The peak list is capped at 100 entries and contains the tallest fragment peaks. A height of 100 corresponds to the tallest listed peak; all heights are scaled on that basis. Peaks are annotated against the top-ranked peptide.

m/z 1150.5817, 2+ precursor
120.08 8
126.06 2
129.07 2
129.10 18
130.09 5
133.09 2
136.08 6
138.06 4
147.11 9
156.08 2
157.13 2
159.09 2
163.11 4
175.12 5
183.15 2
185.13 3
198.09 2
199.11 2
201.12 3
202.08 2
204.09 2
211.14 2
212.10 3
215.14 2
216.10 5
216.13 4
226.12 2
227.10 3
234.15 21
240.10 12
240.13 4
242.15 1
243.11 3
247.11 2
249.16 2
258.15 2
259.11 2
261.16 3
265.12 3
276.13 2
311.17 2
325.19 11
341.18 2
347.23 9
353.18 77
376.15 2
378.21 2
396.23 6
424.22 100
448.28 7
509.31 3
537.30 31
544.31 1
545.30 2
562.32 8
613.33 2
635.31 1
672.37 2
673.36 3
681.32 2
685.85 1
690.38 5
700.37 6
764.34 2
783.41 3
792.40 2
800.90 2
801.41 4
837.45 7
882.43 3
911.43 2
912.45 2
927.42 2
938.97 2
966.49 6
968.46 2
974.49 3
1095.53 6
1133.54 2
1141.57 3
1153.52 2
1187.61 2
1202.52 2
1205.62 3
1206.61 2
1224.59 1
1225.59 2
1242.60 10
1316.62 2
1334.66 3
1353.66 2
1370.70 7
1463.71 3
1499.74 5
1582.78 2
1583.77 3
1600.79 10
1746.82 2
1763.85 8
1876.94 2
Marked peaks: 147.11 [y1]; 234.15 [y2]; 347.23 [y3]; 448.28 [y4]; 562.32 [y5]; 690.38 [y6]; 837.45 [y7]; 966.49 [y8]; 1095.53 [y9]; 1242.60 [y10]; 1370.70 [y11]; 685.85 [y11^2]; 1499.74 [y12]; 1600.79 [y13]; 800.90 [y13^2]; 1763.85 [y14]; 882.43 [y14^2]; 1876.94 [y15]; 938.97 [y15^2]; 974.49 [y16^2]; 240.10 [b2]; 353.18 [b3]; 424.22 [b4]; 537.30 [b5]; 700.37 [b6]; 801.41 [b7]; 1205.62 [b10]; 1334.66 [b11]; 1463.71 [b12]; 129.10 [y1-H2O]; 130.09 [y1-NH3]; 216.13 [y2-H2O]; 544.31 [y5-H2O]; 545.30 [y5-NH3]; 672.37 [y6-H2O]; 673.36 [y6-NH3]; 1224.59 [y10-H2O]; 1353.66 [y11-NH3]; 1582.78 [y13-H2O]; 1583.77 [y13-NH3]; 1746.82 [y14-NH3]; 783.41 [b7-H2O]; 912.45 [b8-H2O]; 1187.61 [b10-H2O]; 968.46 [b16-H2O^2]; 212.10 [a2]; 325.19 [a3]; 396.23 [a4]; 509.31 [a5]; 1141.57 [p-H2O^2]; 157.13 [internal LA-CO]; 185.13 [internal LA]; 198.09 [internal NT-H2O]; 201.12 [internal LS]; 215.14 [internal TL]; 216.10 [internal NT]; 240.13 [internal EK-H2O]; 242.15 [internal QL]; 243.11 [internal QN]; 247.11 [internal YT-H2O]; 258.15 [internal EK]; 265.12 [internal YT]; 276.13 [internal FQ]; 378.21 [internal LYT]; 120.08 [immonium F]; 136.08 [immonium Y]; 1225.59 [y10-H2O isotope]
Ranking:
  (-17.03)-QQLALYTEKFEEFQNTLSK | very strong
Calculated mass: 2299.1372 Da; Intensity explained: 88%; Cleavages seen: 17 of 18; Source protein: Alpha-taxilin (TXLNA, P40222); Protein's organism: Homo sapiens; Precursor neutral mass: 2299.149 Da; Order not shown by the fragments: Q1-Q2

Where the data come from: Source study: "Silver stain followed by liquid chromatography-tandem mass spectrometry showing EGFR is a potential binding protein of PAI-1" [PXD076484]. The sample material stems from Homo sapiens. Sample conditions: strain: Panc-1; material: pancreatic ductal adenocarcinoma cells; treatment: pull-down with bait Flag-PAI-1; extract: anti-Flag immunoprecipitate. Proteolysis was carried out with trypsin. Instrument = Q Exactive Plus; fragmentation = HCD.